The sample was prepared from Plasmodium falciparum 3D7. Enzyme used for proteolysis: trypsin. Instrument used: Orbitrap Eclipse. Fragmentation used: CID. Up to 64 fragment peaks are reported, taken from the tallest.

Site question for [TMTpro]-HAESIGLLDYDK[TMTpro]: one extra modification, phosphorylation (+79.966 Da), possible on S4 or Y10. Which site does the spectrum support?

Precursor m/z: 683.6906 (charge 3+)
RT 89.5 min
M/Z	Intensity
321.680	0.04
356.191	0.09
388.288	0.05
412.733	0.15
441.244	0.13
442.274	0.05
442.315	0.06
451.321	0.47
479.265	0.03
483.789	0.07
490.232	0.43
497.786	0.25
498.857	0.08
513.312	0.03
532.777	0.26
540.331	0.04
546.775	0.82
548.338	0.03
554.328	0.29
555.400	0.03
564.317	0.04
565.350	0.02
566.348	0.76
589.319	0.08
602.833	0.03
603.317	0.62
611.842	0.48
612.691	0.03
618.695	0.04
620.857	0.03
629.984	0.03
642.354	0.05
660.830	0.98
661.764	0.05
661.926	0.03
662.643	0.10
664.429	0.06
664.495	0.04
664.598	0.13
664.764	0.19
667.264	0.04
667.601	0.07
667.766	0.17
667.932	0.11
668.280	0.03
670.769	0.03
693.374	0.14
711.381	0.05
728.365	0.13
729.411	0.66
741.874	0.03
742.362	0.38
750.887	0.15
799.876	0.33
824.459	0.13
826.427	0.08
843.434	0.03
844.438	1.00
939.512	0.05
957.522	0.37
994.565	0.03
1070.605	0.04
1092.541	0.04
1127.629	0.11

The observation of b7 2+ at 546.775, y3 at 729.411 and y4 at 844.438 is consistent with S4 and inconsistent with Y10. The modified site is S4, giving [TMTpro]-HAES[Phospho]IGLLDYDK[TMTpro].

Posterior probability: 99%
Peak assignments:
b3 2+ 321.680
b4-H3PO4 2+ 356.191
b5-H3PO4 2+ 412.733
b6-H3PO4 2+ 441.244
b1 442.274
y1 451.321
y5 2+ 479.265
b6 2+ 490.232
b7-H3PO4 2+ 497.786
b2 513.312
b7 2+ 546.775
y2-H2O 548.338
b8-H3PO4 2+ 554.328
y7 2+ 564.317
y2 566.348
b8 2+ 603.317
b9-H3PO4 2+ 611.842
y8 2+ 620.857
b3 642.354
b9 2+ 660.830
b10-H3PO4 2+ 693.374
b4-H3PO4 711.381
y3 729.411
b10 2+ 742.362
b11-H3PO4 2+ 750.887
b11 2+ 799.876
b5-H3PO4 824.459
y4-H2O 826.427
y4 844.438
y5-H2O 939.512
y5 957.522
b7-H3PO4 994.565
y6 1070.605
b7 1092.541
y7 1127.629